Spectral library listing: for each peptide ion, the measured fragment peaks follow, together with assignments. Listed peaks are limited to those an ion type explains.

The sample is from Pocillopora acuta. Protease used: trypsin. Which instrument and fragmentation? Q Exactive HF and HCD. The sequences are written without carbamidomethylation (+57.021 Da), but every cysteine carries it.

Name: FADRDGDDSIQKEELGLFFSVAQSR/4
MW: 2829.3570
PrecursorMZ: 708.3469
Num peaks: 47
201.1232 4 int(SI)
203.0658 4 int(DS)
207.1127 5 int(FS-CO)
215.1389 6 int(EL-CO)
235.1080 6 int(FS)
243.1331 3 int(EL)
245.1255 4 y2-NH3
262.1499 7 y2
267.1490 10 int(FF-CO)
295.1426 3 int(FF)
300.1557 3 int(ELG)
373.1859 3 y3-NH3
390.2090 16 y3
397.7097 3 y7²⁺
398.2136 3 y7²⁺ iso1
444.2173 4 y4-NH3
461.2469 73 y4
543.2908 3 y5-NH3
560.3154 40 y5
605.2680 4 b5
629.3337 4 y6-H2O
630.3229 3 y6-NH3
647.3469 100 y6
685.3519 5 y18³⁺
730.3224 3 b13-H2O²⁺
776.4073 7 y7-H2O
794.4155 60 y7
803.8477 10 b14²⁺
860.3980 6 b15²⁺
879.8928 5 b16-H2O²⁺
888.9051 25 b16²⁺
892.3365 16 b8
936.4453 4 b17-H2O²⁺
936.9487 7 b17-H2O²⁺ iso1
941.4832 16 y8
945.4492 25 b17²⁺
961.3619 3 b9-H2O
979.3627 11 b9
1009.9762 3 b18-H2O²⁺
1018.9761 10 b18²⁺
1064.4648 9 a10
1092.4586 29 b10
1127.0265 4 b20-H2O²⁺
1192.5280 4 a11
1193.5237 4 a11 iso1
1220.5170 52 b11
1348.6086 3 b12
Confidence: near certain, 99%

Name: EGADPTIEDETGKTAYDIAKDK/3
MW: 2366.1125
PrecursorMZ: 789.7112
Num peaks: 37
169.0617 9 b2-H2O
171.1132 13 int(PT-CO)
181.0978 10 int(PT-H2O)
187.0715 20 b2
187.1086 8 y3-NH3²⁺
187.1447 10 int(TI-CO)
199.1085 15 int(PT)
200.1404 9 int(AK)
201.1243 10 int(DI-CO)
215.1400 12 int(TI)
229.1182 7 int(DI)
240.0988 12 b3-H2O
244.0947 9 int(GAD)
258.1104 8 b3
262.1400 10 y2
355.1236 30 b4-H2O
373.1375 10 b4
390.2368 8 y3
461.2729 10 y4
553.2329 10 b6-H2O
556.2594 8 int(PTIED)
574.3569 15 y5
689.3825 10 y6
720.3743 9 y13²⁺
777.8853 13 y14²⁺
778.3837 15 y14²⁺ iso1
833.4018 15 y15-H2O²⁺
842.4095 42 y15²⁺
852.4471 15 y7
898.9481 43 y16²⁺
923.4858 18 y8
940.4668 10 y17-H2O²⁺
949.4836 20 y17²⁺
988.9929 18 y18-H2O²⁺
998.0000 100 y18²⁺
1055.5125 16 y19²⁺
1209.6412 16 y11
Confidence: near certain, 99%

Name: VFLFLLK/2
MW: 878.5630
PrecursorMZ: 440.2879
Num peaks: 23
72.0814 100 imm V
84.0812 5 imm K-NH3
86.0969 23 imm L/I
120.0809 58 imm F
129.1023 9 y1-H2O
130.0864 5 y1-NH3
147.1126 13 y1
199.1797 3 int(LL-CO)
219.1490 52 a2
227.1761 2 int(LL)
233.1648 11 int(FL-CO)
242.1861 4 y2-H2O
247.1438 15 b2
260.1967 16 y2
261.1596 30 int(FL)
360.2296 2 b3
373.2806 11 y3
374.2428 23 int(LFL)
408.2276 12 int(FLF)
487.3273 3 int(LFLL)
520.3490 17 y4
633.4332 34 y5
780.5013 20 y6
Confidence: near certain, 99%